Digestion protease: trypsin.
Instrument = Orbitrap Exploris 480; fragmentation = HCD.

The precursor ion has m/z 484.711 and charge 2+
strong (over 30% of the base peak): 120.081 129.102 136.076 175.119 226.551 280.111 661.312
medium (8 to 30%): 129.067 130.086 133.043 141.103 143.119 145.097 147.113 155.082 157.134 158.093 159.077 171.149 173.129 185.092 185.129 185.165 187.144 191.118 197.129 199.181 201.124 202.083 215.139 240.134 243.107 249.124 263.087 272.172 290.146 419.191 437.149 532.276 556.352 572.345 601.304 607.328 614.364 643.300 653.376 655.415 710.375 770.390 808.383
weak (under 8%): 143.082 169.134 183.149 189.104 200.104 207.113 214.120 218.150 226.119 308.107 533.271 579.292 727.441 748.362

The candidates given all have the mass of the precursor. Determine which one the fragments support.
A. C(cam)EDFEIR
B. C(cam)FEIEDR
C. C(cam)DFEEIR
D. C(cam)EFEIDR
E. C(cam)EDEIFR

B (C(cam)FEIEDR). Matched b and y ions: 2 for A, 8 for B, 2 for C, 5 for D and 2 for E.

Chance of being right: 99%
Fragment annotation:
- y1, 175.119
- y2, 290.146
- y3, 419.191
- y4, 532.276
- y5, 661.312
- y6, 808.383
- b2, 308.107
- b3, 437.149
- y1-NH3, 158.093
- y5-H2O, 643.300
- a1, 133.043
- a2, 280.111
- imm F, 120.081